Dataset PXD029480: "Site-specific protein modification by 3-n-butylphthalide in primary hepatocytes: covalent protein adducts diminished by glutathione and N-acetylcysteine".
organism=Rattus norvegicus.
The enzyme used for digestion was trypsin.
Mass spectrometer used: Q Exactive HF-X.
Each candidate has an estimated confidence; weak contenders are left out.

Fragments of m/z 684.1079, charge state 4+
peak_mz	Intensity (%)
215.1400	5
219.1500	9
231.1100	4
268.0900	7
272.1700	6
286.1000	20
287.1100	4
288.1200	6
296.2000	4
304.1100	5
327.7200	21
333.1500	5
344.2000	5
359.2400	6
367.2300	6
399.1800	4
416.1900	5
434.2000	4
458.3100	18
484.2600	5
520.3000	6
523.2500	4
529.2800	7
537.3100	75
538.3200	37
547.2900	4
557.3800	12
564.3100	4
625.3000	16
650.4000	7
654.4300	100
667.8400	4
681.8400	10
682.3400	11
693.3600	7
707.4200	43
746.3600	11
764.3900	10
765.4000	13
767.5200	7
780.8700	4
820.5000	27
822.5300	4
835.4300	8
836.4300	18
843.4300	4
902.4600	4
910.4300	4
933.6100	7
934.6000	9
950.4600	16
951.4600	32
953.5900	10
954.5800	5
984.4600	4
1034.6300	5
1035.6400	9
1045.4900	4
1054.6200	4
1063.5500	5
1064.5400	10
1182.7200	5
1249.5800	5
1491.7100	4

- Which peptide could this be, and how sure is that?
  KTFSHELSDFGLESTTGEIPVVAIR
Confidence in the match: confident, 99%

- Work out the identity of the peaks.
  288.1200 -> int. TGE, 327.7200 -> y6^2, 359.2400 -> y3, 458.3100 -> y4, 523.2500 -> b9^2, 557.3800 -> y5, 625.3000 -> b11^2, 654.4300 -> y6, 681.8400 -> b12^2, 682.3400 -> b12^2 13C, 746.3600 -> b13^2, 767.5200 -> y7, 780.8700 -> b14-H2O^2, 835.4300 -> y23^3, 843.4300 -> b7, 902.4600 -> y17^2, 910.4300 -> b17-H2O^2, 953.5900 -> y9, 1045.4900 -> b9, 1054.6200 -> y10, 1249.5800 -> b11, 1491.7100 -> b13

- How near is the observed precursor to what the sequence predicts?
  Error +0.1 ppm vs. calculated m/z 684.1078.

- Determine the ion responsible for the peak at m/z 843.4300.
  Peak m/z 843.4300 -> b7: the first 7 residues (KTFSHEL), charge 1+.

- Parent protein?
  Protein disulfide-isomerase A3 (Pdia3, P11598), residues 305 to 329.

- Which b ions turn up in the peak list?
  b7, b9, b11, b12 and b13.